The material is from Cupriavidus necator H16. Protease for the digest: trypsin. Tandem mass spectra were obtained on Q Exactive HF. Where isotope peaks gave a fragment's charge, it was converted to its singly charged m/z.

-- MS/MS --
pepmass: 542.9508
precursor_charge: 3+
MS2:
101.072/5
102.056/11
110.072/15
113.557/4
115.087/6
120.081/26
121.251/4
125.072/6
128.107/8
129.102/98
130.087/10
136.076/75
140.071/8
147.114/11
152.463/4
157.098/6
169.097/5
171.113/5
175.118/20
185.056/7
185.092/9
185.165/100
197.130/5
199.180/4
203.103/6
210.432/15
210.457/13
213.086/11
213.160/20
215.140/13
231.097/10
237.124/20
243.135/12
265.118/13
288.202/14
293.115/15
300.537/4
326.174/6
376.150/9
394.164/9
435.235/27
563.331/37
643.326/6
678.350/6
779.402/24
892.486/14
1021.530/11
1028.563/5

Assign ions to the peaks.
immonium E: 102.06
immonium Y: 136.08
y1+: 175.12
a2+: 185.17
LT-H2O internal: 197.13
ET-CO internal: 203.10
ET-H2O internal: 213.09
b2+: 213.16
LT internal: 215.14
ET internal: 231.10
TY-CO internal: 237.12
IE internal: 243.14
TY internal: 265.12
YE internal: 293.12
ETY-H2O internal: 376.15
ETY internal: 394.16
y3+: 435.24
y4+: 563.33
y10++: 643.33
y5+: 678.35
y6+: 779.40
y7+: 892.49
y8+: 1021.53

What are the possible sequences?
VIETYELTDKPYR (0.99)

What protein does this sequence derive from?
Glycoside-hydrolase family GH114 TIM-barrel domain-containing protein (H16_B2204, Q0JZ38), residues 745 to 757 (not unique: other genes encoding it, 1).

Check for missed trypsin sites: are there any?
None present.

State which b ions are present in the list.
b2.

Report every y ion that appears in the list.
y1, y3, y4, y5, y6, y7, y8 and y10.